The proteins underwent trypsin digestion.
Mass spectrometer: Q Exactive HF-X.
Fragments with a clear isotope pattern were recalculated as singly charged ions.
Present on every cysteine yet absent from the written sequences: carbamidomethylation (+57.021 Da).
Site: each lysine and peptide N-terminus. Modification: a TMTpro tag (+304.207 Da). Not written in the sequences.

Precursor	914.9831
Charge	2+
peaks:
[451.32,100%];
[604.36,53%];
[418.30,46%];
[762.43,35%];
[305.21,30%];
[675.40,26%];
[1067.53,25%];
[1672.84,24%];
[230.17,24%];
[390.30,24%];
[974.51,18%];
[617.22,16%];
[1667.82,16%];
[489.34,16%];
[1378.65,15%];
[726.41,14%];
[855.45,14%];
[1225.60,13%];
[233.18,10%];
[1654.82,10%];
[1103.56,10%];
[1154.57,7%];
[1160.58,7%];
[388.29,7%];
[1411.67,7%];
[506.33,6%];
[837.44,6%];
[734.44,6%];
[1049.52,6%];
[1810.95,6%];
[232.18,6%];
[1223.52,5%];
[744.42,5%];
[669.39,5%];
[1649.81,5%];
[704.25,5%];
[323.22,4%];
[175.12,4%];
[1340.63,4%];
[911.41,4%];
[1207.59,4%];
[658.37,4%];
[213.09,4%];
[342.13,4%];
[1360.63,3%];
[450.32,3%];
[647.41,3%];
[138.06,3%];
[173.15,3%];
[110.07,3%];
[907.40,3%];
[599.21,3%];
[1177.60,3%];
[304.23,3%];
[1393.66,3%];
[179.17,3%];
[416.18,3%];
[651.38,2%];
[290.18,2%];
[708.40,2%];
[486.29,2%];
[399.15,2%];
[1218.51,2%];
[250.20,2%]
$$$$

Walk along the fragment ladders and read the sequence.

Precursor m/z = 914.9831, charge = 2+, neutral mass = 1827.952 Da.

y ions, from the C-terminus, starting at water plus a proton (19.018):
y1 451.32: +432.30 = K(+304.21)
y(n) 669.39: +218.07 = possibly A + M(+15.99), or M + S
y(n) 726.41: +57.02 = G
y(n) 855.45: +129.04 = E
y(n) 1067.53: +212.08 = possibly D + P
y(n) 1154.57: +87.04 = S
y(n) 1225.60: +71.03 = A
y(n) 1340.63: +115.03 = D
y(n) 1411.67: +71.04 = A
Spacing between the final y ion and MH+: 417.29 = L/I with the terminal +304.21

b series, N-terminal residue first, counted from a proton (1.007):
b1 418.30: +417.29 = L/I with the terminal +304.21
b2 489.34: +71.04 = A
b3 604.36: +115.02 = D
b4 675.40: +71.04 = A
b5 762.43: +87.03 = S
b7 974.51: +212.08 = possibly D + P
b8 1103.56: +129.05 = E
b9 1160.58: +57.02 = G
b(n) 1378.65: +218.07 = possibly A + M(+15.99), or M + S
Beyond the last b ion, up to the whole peptide (MH+, less water): 432.30 = K(+304.21)

These steps get as far as LADAS(212.08 Da)EG(218.07 Da)K, leaving the gaps open. Each L may be isoleucine.

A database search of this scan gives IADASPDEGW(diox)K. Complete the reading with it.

Gap 212.08 -> PD (212.080)
Gap 218.07 -> W(diox) (218.069)
Its calculated mass is 1827.950 Da, and the precursor gives 1827.952.

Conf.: fairly confident
Peak annotations:
| m/z | ion |
|---|---|
| 213.09 | int(PD) |
| 305.21 | cleaved tag |
| 342.13 | int(PDE) |
| 390.30 | a1 |
| 399.15 | int(PDEG) |
| 418.30 | b1 |
| 451.32 | y1 |
| 489.34 | b2 |
| 604.36 | b3 |
| 617.22 | int(PDEGW(diox)) |
| 647.41 | a4 |
| 651.38 | y2-18 |
| 669.39 | y2 |
| 675.40 | b4 |
| 708.40 | y3-18 |
| 726.41 | y3 |
| 734.44 | a5 |
| 744.42 | b5-18 |
| 762.43 | b5 |
| 837.44 | y4-18 |
| 855.45 | y4 |
| 974.51 | b7 |
| 1049.52 | y6-18 |
| 1067.53 | y6 |
| 1103.56 | b8 |
| 1154.57 | y7 |
| 1160.58 | b9 |
| 1207.59 | y8-18 |
| 1225.60 | y8 |
| 1340.63 | y9 |
| 1360.63 | b10-18 |
| 1378.65 | b10 |
| 1393.66 | y10-18 |
| 1411.67 | y10 |